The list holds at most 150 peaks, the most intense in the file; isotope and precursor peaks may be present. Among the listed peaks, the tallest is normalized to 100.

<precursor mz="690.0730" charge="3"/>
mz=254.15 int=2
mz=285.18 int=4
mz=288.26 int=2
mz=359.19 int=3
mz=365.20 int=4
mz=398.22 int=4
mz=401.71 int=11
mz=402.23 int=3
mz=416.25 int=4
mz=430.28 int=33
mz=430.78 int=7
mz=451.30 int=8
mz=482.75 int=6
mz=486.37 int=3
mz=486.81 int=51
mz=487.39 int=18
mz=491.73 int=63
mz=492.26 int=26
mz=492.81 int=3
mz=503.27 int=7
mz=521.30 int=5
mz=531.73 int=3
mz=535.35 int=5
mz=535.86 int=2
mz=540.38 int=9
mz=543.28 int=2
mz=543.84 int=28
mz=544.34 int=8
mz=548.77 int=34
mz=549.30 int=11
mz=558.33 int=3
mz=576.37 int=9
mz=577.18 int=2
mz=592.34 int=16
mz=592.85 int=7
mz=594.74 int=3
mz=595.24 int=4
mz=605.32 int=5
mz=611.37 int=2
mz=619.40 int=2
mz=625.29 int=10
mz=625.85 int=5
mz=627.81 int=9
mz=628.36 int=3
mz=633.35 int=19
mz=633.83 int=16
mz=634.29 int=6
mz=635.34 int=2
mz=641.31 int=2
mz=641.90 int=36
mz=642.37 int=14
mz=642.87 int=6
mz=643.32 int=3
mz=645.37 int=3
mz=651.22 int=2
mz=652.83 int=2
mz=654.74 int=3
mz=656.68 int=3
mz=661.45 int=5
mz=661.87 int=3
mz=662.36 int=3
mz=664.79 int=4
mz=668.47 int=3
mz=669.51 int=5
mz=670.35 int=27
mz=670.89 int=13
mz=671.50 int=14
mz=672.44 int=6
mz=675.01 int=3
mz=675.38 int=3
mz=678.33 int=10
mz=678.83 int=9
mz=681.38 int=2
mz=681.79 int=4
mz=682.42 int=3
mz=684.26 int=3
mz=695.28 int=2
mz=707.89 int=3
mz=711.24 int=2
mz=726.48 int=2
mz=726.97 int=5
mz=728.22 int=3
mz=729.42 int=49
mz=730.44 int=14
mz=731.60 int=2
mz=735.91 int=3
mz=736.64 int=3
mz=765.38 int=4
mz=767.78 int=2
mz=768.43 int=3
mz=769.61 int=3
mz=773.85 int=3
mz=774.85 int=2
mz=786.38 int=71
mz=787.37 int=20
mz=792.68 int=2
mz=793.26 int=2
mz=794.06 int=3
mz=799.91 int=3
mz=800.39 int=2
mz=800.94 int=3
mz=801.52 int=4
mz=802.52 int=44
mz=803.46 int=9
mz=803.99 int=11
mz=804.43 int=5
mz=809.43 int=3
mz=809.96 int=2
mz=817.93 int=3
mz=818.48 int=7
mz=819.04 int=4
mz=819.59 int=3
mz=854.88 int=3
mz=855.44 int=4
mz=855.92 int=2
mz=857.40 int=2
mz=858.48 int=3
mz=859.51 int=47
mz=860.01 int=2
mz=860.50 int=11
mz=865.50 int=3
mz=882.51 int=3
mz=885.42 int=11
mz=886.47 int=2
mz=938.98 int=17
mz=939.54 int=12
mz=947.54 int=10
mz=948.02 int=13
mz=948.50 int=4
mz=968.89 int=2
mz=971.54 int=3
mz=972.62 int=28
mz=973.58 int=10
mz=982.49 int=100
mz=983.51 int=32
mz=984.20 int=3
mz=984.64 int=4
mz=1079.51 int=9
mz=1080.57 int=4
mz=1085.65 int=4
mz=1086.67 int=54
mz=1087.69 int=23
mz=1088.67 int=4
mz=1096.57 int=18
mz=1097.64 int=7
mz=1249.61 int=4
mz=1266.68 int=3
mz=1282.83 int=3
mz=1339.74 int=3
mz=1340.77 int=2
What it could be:
1. [TMTpro]-LGTLIGLNPVGPESQIR (prob. 99%)
PTMs: a TMTpro tag on the N-terminus
Formula: C86[13C]7H159N23[15N]2O27
Cleavages seen: 12 of 16
Observed mass: 2067.197 Da
Residues whose order the peaks leave open: L1-T3, P12-E13
Assigned peaks: y2 = 288.26 | b5(2+) = 401.71 | y3 = 416.25 | b6(2+) = 430.28 | b7(2+) = 486.81 | y9(2+) = 491.73 | y4 = 503.27 | b8(2+) = 543.84 | y10(2+) = 548.77 | b3-H2O = 558.33 | b3 = 576.37 | b3 iso1 = 577.18 | b9(2+) = 592.34 | y12-NH3(2+) or y12-H2O(2+) = 625.29 | y12(2+) = 633.83 | b10(2+) = 641.90 | b11(2+) = 670.35 | y6 = 729.42 | y6 iso1 = 730.44 | y7-H2O = 768.43 | y7 = 786.38 | y7 iso1 = 787.37 | b5 = 802.52 | b5 iso1 = 803.46 | b6 = 859.51 | y8 = 885.42 | y8 iso1 = 886.47 | b16(2+) = 948.02 | b7 = 972.62 | b7 iso1 = 973.58 | y9 = 982.49 | y9 iso1 = 983.51 | y10-NH3 = 1079.51 | y10-NH3 iso1 = 1080.57 | b8 = 1086.67 | b8 iso1 = 1087.69 | y10 = 1096.57 | y10 iso1 = 1097.64 | y12 = 1266.68 | b10 = 1282.83 | b11 = 1339.74 | b11 iso1 = 1340.77

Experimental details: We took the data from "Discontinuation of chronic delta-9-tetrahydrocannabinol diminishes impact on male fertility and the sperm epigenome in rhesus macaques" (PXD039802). Sample: Macaca mulatta. Conditions of this sample: run type: fraction series; material: seminal fluid; mixed conditions: pre-THC, moderate THC, heavy THC and post-discontinuation samples plus pooled reference. Digest: trypsin. The spectra were recorded on Orbitrap Fusion. Fragment masses are of low resolution, good to about 0.5 m/z.